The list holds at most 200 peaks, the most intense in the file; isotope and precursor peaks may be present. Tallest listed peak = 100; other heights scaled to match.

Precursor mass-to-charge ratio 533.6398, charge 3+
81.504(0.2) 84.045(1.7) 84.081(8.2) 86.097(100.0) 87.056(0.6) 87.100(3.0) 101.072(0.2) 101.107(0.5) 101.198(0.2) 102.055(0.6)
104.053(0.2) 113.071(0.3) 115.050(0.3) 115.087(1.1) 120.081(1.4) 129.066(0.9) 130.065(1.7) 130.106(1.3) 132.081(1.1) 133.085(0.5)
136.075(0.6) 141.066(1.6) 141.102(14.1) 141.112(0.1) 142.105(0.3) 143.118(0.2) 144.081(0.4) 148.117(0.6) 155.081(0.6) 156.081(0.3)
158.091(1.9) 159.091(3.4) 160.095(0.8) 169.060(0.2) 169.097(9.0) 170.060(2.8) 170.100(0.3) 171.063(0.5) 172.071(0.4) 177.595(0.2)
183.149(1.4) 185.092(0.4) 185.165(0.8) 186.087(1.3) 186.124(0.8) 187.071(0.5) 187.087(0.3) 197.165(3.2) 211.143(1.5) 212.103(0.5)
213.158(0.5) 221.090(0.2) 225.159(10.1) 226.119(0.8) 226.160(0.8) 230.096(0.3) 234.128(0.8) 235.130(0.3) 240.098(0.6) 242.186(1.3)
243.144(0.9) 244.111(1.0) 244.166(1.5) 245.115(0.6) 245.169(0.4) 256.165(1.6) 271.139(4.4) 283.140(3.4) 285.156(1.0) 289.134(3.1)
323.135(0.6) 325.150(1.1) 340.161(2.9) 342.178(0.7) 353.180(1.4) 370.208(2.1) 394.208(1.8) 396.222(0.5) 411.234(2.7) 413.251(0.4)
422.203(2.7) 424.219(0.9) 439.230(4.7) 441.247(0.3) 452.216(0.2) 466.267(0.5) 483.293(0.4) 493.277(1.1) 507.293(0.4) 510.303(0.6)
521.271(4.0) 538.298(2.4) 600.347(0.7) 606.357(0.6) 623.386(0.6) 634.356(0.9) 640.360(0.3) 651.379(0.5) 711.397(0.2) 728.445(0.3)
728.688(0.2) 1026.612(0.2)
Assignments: 84.05 (immonium Q-NH3); 84.08 (immonium K-NH3); 86.10 (immonium L/I); 87.06 (a1+); 87.10 (immonium L/I 13C); 101.07 (immonium Q); 101.11 (immonium K); 104.05 (immonium M); 158.09 (a2+); 169.06 (b2-NH3+); 185.09 (internal-PS); 185.17 (internal-VI-CO); 186.09 (b2+); 213.16 (internal-VI); 243.14 (y4-H2O++); 256.17 (internal-IAA); 285.16 (b3+); 441.25 (internal-KPSQ); 600.35 (y5+); 728.45 (y6+)
Candidate: NAVIAASLMKPSQLR, probability 0.60
Precursor neutral mass: 1597.898 Da

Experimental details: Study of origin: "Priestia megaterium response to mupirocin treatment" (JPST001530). The biological source of the sample is Priestia megaterium NBRC 15308 = ATCC 14581. Sample conditions: strain: NBRC 15308 (ATCC 14581). Cleavage enzyme: trypsin. MS instrument: Q Exactive.